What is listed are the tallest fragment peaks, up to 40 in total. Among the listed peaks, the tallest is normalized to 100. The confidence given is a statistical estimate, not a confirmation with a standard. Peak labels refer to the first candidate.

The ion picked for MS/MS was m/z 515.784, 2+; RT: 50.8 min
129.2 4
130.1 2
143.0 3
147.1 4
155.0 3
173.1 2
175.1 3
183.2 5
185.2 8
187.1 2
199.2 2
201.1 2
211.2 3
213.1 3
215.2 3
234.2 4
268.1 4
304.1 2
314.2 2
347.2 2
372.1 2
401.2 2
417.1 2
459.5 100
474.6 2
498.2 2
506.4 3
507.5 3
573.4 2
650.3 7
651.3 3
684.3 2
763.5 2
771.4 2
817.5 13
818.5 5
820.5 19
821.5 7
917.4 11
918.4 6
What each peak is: y1 147.1, a2 183.2, b2 211.2, y2 234.2, b3 268.1, y3 347.2, y8(2+) 459.5, y5 650.3, y5 iso1 651.3, b6 684.3, y6 763.5, y7 820.5, y7 iso1 821.5, y8 917.4, y8 iso1 918.4
Top candidate: LPGIC[Propionamide]ELSK 75%

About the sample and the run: Digested with trypsin. Measured on Orbitrap Fusion (HCD). Fragment masses are of low resolution, good to about 0.5 m/z.